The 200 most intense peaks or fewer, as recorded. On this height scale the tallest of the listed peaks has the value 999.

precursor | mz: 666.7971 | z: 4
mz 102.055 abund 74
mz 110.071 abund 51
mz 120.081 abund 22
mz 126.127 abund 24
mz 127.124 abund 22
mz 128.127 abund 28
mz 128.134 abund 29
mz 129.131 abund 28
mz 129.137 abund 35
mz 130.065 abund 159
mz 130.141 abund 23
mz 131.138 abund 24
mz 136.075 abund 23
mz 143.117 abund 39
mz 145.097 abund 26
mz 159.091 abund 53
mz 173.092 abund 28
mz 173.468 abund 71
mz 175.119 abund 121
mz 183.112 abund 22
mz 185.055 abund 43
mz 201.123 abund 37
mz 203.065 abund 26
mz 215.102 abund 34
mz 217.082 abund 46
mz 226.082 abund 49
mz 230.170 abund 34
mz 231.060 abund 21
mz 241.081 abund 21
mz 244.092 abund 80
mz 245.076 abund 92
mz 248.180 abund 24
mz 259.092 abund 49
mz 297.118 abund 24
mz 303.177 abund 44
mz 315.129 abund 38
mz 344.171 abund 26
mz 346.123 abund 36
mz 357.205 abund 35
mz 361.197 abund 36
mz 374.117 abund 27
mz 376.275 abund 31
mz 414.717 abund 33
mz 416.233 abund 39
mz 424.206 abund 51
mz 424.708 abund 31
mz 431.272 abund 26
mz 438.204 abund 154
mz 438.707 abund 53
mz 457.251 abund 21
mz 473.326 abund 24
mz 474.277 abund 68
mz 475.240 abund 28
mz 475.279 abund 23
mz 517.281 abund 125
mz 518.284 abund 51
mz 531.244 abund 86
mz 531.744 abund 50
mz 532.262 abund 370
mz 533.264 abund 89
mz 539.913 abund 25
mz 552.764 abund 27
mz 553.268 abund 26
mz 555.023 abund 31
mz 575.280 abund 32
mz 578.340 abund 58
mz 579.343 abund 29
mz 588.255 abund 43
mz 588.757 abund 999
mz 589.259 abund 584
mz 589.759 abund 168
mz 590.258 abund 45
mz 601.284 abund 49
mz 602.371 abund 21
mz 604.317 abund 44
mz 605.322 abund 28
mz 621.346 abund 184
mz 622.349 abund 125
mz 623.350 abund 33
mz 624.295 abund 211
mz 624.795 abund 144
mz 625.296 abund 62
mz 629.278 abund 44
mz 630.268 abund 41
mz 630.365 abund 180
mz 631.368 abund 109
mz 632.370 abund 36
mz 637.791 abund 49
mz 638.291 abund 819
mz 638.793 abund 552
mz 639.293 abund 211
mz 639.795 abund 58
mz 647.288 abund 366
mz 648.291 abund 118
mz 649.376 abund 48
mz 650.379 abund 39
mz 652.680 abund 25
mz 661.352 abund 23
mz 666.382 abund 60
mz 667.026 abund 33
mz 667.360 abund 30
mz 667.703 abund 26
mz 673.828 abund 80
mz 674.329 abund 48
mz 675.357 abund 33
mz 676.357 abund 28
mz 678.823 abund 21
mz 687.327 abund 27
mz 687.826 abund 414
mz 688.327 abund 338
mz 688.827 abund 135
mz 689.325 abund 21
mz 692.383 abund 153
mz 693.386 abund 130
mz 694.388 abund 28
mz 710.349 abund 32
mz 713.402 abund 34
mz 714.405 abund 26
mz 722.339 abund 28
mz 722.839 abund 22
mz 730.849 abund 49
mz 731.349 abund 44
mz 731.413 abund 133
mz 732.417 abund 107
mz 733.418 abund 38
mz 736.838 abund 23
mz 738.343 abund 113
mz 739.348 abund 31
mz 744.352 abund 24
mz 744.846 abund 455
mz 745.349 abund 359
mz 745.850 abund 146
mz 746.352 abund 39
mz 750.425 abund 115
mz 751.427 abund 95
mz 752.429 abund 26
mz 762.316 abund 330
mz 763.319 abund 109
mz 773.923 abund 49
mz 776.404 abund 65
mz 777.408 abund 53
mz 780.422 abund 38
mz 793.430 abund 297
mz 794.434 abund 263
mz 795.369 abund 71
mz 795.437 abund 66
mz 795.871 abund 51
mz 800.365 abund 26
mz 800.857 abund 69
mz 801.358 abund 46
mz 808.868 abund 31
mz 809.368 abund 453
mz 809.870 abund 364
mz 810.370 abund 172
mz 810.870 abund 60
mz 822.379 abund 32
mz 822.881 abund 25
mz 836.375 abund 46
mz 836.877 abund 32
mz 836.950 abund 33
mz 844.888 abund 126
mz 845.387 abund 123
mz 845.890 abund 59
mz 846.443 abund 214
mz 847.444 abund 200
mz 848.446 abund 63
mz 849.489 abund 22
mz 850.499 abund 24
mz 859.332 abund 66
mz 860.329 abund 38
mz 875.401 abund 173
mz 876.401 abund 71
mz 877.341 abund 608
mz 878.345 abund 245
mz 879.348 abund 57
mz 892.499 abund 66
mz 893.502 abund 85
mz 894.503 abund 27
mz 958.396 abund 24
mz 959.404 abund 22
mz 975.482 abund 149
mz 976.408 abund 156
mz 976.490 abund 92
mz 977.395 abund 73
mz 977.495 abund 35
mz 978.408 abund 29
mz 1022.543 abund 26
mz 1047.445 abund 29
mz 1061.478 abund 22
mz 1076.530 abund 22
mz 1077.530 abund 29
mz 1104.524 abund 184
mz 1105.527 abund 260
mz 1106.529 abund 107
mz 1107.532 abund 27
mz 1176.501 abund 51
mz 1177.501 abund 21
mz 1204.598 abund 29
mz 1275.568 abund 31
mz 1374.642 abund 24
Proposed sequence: (+229.16)-GQC(+57.02)YHWDVVNEAVDDN(+0.98)GNWR
Confidence: 99%
Alternatives: none
PTMs: a TMT 6/10/11-plex tag on the N-terminus, carbamidomethylation on C3 and deamidation on N16; Monoisotopic mass: 2663.1662 Da; Precursor mass error: -2.6 ppm; Cleavages seen: 17 of 19; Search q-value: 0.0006; Taxon: Chaetomium thermophilum
Annotation: 102.055 -> immonium E, 110.071 -> immonium H, 126.127 -> tag reporter, 127.124 -> tag reporter, 128.127 -> tag reporter, 128.134 -> tag reporter, 129.131 -> tag reporter, 129.137 -> tag reporter, 130.141 -> tag reporter, 131.138 -> tag reporter, 136.075 -> immonium Y, 159.091 -> immonium W, 175.119 -> y1, 203.065 -> int(DD-CO), 215.102 -> int(DV), 226.082 -> int(NE-H2O), 230.170 -> cleaved tag, 231.060 -> int(DD), 244.092 -> int(NE), 297.118 -> int(NEA-H2O), 315.129 -> int(NEA), 344.171 -> y2-NH3, 361.197 -> y2, 438.204 -> b5 2+, 438.707 -> b5 2+ iso1, 475.240 -> y3, 531.244 -> b6 2+, 531.744 -> b6 2+ iso1, 532.262 -> y4, 533.264 -> y4 iso1, 575.280 -> b3, 588.757 -> b7 2+, 589.259 -> b7 2+ iso1, 589.759 -> b7 2+ iso2, 590.258 -> b7 2+ iso3, 630.268 -> y5-NH3, 638.291 -> b8 2+, 638.793 -> b8 2+ iso1, 639.293 -> b8 2+ iso2, 639.795 -> b8 2+ iso3, 647.288 -> y5, 648.291 -> y5 iso1, 678.823 -> b9-H2O 2+, 687.826 -> b9 2+, 688.327 -> b9 2+ iso1, 688.827 -> b9 2+ iso2, 689.325 -> b9 2+ iso3, 710.349 -> a4, 738.343 -> b4, 739.348 -> b4 iso1, 744.846 -> b10 2+, 745.349 -> b10 2+ iso1, 745.850 -> b10 2+ iso2, 746.352 -> b10 2+ iso3, 762.316 -> y6, 763.319 -> y6 iso1, 800.365 -> b11-H2O 2+, 800.857 -> b11-NH3 2+, 801.358 -> b11-NH3 2+ iso1, 809.368 -> b11 2+, 809.870 -> b11 2+ iso1, 810.370 -> b11 2+ iso2, 810.870 -> b11 2+ iso3, 836.375 -> b12-NH3 2+, 836.877 -> b12-NH3 2+ iso1, 844.888 -> b12 2+, 845.387 -> b12 2+ iso1, 845.890 -> b12 2+ iso2, 859.332 -> y7-H2O, 860.329 -> y7-H2O iso1, 875.401 -> b5, 876.401 -> b5 iso1, 877.341 -> y7, 878.345 -> y7 iso1, 879.348 -> y7 iso2, 958.396 -> y8-H2O, 959.404 -> y8-H2O iso1, 976.408 -> y8, 1047.445 -> y9, 1061.478 -> b6, 1176.501 -> b7, 1177.501 -> b7 iso1, 1275.568 -> b8, 1374.642 -> b9

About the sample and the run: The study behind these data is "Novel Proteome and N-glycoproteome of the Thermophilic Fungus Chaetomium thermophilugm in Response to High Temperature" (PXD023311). Biological source: Thermochaetoides thermophila. Conditions of this sample: strain: CGMCC 3.17990; material: mycelium; medium: CCM medium; time: 3 days growth; temperature: 30, 50 and 55 °C mixed in one TMT set; fraction: 3. Proteins were proteolysed with trypsin. Fragmentation was carried out by HCD, with Q Exactive Plus as the instrument.